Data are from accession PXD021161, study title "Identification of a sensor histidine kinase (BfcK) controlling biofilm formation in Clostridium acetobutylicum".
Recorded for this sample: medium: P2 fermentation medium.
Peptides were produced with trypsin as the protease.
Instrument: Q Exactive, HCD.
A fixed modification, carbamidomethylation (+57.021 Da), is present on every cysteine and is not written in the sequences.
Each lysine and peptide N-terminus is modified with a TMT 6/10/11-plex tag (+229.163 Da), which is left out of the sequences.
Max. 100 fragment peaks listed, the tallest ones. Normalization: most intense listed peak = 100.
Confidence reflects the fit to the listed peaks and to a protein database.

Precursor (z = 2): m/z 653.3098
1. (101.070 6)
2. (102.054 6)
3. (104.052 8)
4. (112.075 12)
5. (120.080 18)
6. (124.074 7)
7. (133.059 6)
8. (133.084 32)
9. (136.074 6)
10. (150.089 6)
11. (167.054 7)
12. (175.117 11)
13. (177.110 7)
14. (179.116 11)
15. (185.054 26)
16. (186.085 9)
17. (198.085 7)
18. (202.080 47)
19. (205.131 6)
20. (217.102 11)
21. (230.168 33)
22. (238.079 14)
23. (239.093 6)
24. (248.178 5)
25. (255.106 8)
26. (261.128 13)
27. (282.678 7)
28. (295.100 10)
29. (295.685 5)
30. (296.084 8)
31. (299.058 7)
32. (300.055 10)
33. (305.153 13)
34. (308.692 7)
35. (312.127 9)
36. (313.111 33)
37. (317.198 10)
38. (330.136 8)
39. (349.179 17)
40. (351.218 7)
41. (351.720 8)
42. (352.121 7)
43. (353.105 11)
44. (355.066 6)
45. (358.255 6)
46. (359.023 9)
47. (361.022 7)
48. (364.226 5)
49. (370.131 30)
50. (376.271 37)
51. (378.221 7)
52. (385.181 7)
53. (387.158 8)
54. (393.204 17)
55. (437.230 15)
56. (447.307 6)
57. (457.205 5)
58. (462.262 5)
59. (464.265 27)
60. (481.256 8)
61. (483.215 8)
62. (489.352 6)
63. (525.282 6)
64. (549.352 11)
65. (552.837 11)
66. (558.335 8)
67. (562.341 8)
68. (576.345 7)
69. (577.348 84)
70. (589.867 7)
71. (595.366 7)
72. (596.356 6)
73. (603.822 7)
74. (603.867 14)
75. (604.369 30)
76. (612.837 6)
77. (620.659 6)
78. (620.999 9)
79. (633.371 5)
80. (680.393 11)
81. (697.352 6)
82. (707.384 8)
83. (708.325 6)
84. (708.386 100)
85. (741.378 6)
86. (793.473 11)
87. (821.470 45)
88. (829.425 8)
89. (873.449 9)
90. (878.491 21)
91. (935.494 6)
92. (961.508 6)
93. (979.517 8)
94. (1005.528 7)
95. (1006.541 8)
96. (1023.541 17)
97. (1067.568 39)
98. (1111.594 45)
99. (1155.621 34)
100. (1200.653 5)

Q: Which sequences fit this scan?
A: SFLMLGQS[Phospho]N
ID confidence: 99%

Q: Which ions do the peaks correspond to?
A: 708.386 -> b4, 577.348 -> b3, 202.080 -> y2-H3PO4, 821.470 -> b5, 230.168 -> whole tag, 464.265 -> b2, 878.491 -> b6, 120.080 -> immonium F, 549.352 -> a3, 793.473 -> a5, 680.393 -> a4, 300.055 -> y2, 317.198 -> b1, 104.052 -> immonium M, 387.158 -> y4-H3PO4, 1006.541 -> b7, 330.136 -> y3-H3PO4, 133.059 -> y1, 101.070 -> immonium Q

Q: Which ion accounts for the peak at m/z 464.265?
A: It is b2 at m/z 464.265: the first 2 residues (SF), charge 1+.

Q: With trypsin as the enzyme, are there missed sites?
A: It has none.

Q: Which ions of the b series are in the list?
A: b1, b2, b3, b4, b5, b6 and b7.